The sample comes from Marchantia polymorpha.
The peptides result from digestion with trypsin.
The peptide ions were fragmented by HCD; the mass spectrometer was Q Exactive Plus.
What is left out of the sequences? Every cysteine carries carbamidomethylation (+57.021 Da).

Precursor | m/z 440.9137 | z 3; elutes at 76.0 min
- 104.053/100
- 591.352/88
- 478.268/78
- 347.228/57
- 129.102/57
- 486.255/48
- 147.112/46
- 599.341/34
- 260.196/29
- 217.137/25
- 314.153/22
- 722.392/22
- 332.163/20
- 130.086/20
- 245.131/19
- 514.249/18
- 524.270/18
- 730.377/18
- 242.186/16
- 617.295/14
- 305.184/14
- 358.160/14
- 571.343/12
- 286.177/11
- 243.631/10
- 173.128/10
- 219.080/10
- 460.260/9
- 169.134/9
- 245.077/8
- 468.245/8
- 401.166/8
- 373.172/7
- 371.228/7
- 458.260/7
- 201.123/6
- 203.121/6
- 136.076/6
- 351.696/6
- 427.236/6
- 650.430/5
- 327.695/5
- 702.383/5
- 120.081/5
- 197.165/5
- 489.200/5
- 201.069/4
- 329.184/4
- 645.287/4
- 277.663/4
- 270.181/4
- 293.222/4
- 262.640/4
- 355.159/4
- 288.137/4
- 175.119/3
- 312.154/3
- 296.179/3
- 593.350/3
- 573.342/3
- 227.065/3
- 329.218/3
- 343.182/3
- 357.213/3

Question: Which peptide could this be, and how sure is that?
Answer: LKEDIMLMSLK (99%)

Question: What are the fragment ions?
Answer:
ion	m/z
imm M	104.053
y1-H2O	129.102
y1-NH3	130.086
y1	147.112
internal SL-CO	173.128
internal MS-H2O	201.069
internal SL	201.123
internal IM-CO	217.137
internal MS	219.080
internal ED-H2O	227.065
b2	242.186
b4^2	243.631
internal ED	245.077
internal IM	245.131
y2	260.196
y5^2	296.179
internal LMS-H2O	314.153
y3-H2O	329.218
internal LMS	332.163
y3	347.228
internal KED-H2O	355.159
internal EDI	358.160
b3	371.228
internal KED	373.172
a4	458.260
y4-H2O	460.260
b4-H2O	468.245
y4	478.268
b4	486.255
internal EDIM	489.200
a5	571.343
y5-H2O	573.342
y5	591.352
b5	599.341
a6	702.383
y6	722.392
b6	730.377